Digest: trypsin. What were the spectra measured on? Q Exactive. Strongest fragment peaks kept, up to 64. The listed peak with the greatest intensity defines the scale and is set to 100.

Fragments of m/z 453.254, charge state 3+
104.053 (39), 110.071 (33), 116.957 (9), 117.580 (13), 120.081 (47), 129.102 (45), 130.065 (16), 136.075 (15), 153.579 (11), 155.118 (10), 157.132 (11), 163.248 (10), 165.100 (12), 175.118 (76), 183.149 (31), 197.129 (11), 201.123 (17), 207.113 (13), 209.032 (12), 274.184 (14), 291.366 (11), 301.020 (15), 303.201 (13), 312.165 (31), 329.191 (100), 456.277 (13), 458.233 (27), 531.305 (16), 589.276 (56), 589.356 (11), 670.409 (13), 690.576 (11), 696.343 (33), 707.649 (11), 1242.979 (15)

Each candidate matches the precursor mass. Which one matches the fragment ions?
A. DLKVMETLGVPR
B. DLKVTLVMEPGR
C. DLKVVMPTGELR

B, sequence DLKVTLVMEPGR. b and y ions with a match: 2 for A, 7 for B and 2 for C.

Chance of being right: 0.99
Fragment assignments: 104.053 [imm(M)] | 165.100 [y3++] | 175.118 [y1] | 201.123 [a2] | 312.165 [y3-NH3] | 329.191 [y3] | 456.277 [b4] | 458.233 [y4] | 589.276 [y5] | 670.409 [b6]